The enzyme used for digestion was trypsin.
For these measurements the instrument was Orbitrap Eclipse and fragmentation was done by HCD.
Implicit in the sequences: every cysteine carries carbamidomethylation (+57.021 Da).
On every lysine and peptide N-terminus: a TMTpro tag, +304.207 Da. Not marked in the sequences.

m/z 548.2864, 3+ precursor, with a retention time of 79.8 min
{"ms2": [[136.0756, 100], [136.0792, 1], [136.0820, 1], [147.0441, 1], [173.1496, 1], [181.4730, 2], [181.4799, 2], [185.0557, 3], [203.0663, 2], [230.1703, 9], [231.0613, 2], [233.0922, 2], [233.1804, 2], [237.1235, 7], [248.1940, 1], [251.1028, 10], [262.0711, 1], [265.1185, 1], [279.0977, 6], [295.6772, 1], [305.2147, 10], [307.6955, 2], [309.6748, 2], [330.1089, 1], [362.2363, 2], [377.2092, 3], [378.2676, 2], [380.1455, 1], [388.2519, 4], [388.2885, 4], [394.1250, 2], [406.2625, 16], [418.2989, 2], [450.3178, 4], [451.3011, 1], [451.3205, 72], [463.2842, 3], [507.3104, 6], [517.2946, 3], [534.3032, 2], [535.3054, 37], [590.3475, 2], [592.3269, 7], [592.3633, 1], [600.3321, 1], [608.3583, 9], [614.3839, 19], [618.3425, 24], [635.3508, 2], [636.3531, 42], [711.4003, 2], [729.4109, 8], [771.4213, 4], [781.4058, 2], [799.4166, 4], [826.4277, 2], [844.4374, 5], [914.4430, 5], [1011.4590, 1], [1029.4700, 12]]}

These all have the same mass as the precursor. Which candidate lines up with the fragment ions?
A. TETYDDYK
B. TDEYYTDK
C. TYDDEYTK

Candidate A, TETYDDYK. A count of matched b and y ions gives 11 for A, 2 for B and 2 for C.

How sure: 99%
Interpreted peaks:
451.3205 → y1
614.3839 → y2
307.6955 → y2^2
729.4109 → y3
844.4374 → y4
406.2625 → b1
535.3054 → b2
636.3531 → b3
799.4166 → b4
914.4430 → b5
1029.4700 → b6
711.4003 → y3-H2O
826.4277 → y4-H2O
517.2946 → b2-H2O
618.3425 → b3-H2O
781.4058 → b4-H2O
1011.4590 → b6-H2O
378.2676 → a1
507.3104 → a2
608.3583 → a3
771.4213 → a4
203.0663 → internal DD-CO
231.0613 → internal DD
237.1235 → internal TY-CO
251.1028 → internal YD-CO
265.1185 → internal TY
279.0977 → internal YD
380.1455 → internal TYD
394.1250 → internal YDD
136.0756 → immonium Y
305.2147 → tag ion